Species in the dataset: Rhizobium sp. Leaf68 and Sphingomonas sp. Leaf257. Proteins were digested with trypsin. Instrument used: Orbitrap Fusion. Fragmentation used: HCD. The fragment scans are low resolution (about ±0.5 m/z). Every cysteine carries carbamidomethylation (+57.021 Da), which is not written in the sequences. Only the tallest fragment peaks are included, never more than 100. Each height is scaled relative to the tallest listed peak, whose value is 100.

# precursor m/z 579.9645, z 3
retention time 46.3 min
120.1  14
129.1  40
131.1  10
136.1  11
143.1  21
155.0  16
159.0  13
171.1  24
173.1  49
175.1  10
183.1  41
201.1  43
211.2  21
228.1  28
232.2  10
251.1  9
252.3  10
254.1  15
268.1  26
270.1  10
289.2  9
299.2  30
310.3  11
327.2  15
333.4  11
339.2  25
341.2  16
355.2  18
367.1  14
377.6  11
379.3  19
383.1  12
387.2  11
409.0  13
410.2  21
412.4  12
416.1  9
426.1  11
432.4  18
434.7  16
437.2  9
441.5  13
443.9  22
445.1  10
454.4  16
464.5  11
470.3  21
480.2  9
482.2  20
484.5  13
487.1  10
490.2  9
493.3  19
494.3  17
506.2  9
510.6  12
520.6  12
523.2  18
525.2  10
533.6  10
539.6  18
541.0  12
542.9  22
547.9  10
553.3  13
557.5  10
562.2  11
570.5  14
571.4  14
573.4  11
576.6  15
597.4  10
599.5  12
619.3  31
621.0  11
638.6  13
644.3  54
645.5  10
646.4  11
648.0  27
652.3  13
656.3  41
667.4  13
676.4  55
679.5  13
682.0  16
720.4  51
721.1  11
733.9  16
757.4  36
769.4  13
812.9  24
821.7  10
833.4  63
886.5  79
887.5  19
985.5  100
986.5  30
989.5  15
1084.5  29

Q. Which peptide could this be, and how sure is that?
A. LSADGPLVVETGEHTGR
Estimated confidence: near certain

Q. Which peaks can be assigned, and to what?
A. 985.5 is y9+, 886.5 is y8+, 676.4 is y13++, 173.1 is a2+, 201.1 is b2+, 656.3 is y6+, 183.1 is b2-H2O+, 757.4 is y7+, 986.5 is y9+ isotope, 1084.5 is y10+, 648.0 is y12++, 812.9 is y16++, 542.9 is y10++, 443.9 is y8++, 470.3 is y4+, 493.3 is y9++, 887.5 is y8+ isotope, 523.2 is b6-H2O+, 733.9 is y14++, 254.1 is b3-H2O+, 570.5 is b12++, 769.4 is y15++, 599.5 is y11++, 387.2 is b4+, 175.1 is y1+, 232.2 is y2+

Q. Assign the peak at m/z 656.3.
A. m/z 656.3 is y6+: the last 6 residues (GEHTGR), charge 1+.

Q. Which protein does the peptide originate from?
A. Phosphoenolpyruvate carboxykinase (ATP) (pckA, A0A147J3M2, Sphingomonas sanguinis), residues 42 to 58.

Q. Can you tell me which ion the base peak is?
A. The ion at m/z 985.5 is y9+, corresponding to the last 9 residues (VETGEHTGR), charge 1+.